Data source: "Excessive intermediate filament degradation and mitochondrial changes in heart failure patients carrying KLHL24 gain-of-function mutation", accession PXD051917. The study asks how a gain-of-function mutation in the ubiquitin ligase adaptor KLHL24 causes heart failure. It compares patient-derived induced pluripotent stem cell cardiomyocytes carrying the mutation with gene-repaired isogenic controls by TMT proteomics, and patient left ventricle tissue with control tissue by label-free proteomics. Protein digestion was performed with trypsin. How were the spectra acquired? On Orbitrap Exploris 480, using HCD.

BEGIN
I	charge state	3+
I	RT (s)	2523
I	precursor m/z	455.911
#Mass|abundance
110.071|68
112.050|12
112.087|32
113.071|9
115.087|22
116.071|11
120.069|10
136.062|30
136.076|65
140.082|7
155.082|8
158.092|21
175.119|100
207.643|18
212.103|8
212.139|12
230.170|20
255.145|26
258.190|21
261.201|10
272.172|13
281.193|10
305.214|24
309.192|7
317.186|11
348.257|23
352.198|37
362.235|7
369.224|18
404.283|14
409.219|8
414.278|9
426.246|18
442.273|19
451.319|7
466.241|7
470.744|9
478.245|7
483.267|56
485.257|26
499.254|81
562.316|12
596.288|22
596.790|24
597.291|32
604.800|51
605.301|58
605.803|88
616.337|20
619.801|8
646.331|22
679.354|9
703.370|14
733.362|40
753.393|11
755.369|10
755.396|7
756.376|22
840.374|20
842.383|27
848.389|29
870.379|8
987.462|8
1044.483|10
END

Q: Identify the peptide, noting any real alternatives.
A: [TMTpro]-GRDSYGGPPR [0.99]

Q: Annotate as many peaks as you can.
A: 112.087 is Imm-R-NH3, 136.076 is Imm-Y, 155.082 is int(GP), 158.092 is y1-NH3, 175.119 is y1, 212.103 is int(GGP), 255.145 is y2-NH3, 272.172 is y2, 305.214 is intact tag, 317.186 is b3++, 352.198 is y3-NH3, 362.235 is b1, 369.224 is y3, 409.219 is y4-NH3, 426.246 is y4, 466.241 is y5-NH3, 470.744 is b6++, 483.267 is y5, 499.254 is b7++, 616.337 is b3-NH3, 646.331 is y6, 703.370 is b4-NH3, 733.362 is y7, 848.389 is y8, 987.462 is y9-NH3

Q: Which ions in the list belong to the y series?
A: y1, y2, y3, y4, y5, y6, y7 and y8.

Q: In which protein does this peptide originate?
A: RNA-binding motif protein, X chromosome (RBMX, P38159), residues 186 to 195; it is shared, with other genes numbering 1.

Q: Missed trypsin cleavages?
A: No cut occurred after R2, so the count is 1.